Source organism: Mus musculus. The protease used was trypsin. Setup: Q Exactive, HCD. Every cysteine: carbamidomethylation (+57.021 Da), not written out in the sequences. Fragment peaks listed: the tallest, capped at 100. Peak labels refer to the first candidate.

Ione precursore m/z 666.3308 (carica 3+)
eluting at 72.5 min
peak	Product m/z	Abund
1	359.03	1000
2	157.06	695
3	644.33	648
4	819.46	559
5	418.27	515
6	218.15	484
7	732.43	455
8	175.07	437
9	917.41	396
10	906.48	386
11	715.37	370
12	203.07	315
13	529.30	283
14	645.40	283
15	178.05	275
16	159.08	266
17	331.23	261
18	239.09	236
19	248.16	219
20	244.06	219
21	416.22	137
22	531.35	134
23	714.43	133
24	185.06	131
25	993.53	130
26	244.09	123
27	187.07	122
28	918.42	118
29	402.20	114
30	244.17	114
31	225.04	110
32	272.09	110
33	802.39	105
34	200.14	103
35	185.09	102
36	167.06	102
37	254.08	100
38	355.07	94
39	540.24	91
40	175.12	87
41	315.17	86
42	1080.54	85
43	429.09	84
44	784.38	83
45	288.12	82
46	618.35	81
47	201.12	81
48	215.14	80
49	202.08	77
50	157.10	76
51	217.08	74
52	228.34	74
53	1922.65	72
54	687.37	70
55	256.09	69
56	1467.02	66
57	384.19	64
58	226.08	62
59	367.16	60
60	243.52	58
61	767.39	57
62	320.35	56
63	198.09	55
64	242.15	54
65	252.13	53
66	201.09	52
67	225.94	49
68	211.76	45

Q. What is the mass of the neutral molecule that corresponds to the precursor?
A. Take the m/z, subtract 1.00728, multiply what remains by 3, and you get 1995.971 Da.

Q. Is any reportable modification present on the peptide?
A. No modifications to list.

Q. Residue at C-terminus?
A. The residue is lysine (K).

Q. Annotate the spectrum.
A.
internal SS-H2O 157.06
internal SA 159.08
internal SS 175.07
internal SD-H2O 185.06
internal DA 187.07
y2-H2O 200.14
internal AE 201.09
y2-NH3 201.12
internal SN 202.08
internal SD 203.07
y2 218.15
internal SAE 288.12
internal SNL 315.17
y3 331.23
b4 416.22
y4 418.27
b5 529.30
y5 531.35
b6 644.33
y6 645.40
a7 687.37
y7-H2O 714.43
b7 715.37
y7 732.43
b8-H2O 784.38
b8 802.39
y8 819.46
y9 906.48
b9 917.41
y10 993.53
y11 1080.54

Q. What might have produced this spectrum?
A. KSAELDASDSSSSSNLSLAK
Estimated probability: 0.99

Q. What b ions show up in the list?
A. b4, b5, b6, b7, b8 and b9.

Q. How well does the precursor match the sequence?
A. The mass error is +5.5 ppm, as the calculated m/z is 666.3272.

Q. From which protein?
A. MAP/microtubule affinity-regulating kinase 3 (Mark3, Q03141), residues 367 to 386.